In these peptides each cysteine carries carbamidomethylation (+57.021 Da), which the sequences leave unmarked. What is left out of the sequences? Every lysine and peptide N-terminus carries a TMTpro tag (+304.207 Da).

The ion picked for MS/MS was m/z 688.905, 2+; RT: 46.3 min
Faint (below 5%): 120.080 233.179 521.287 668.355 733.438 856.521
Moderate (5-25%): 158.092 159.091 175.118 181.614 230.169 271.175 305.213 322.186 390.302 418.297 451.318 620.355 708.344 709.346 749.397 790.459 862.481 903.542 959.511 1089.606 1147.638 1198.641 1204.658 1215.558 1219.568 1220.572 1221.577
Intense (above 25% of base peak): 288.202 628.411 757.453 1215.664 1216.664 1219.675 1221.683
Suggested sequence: ISDIGLADLR
Estimated probability: 0.99
PTMs: only the fixed ones; Chemical formula: C54[13C]7H106N14[15N]2O19; Cleavages seen: 7 of 9; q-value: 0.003; Organism: Homo sapiens; Order not shown by the fragments: S2-D3, A7-D8
Ions assigned:
y1-NH3	158.092
y1	175.118
y2-NH3	271.175
y2	288.202
tag ion	305.213
a1	390.302
b1	418.297
b3	620.355
b4	733.438
y7	757.453
b5	790.459
b6	903.542
y9	959.511
b8	1089.606

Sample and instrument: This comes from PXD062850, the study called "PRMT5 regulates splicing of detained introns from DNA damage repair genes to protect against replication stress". The analysed material came from Homo sapiens. Sample conditions: material: Merkel cell carcinoma cells. The peptides result from digestion with trypsin. The measurements used Orbitrap Eclipse as the mass spectrometer and HCD for fragmentation.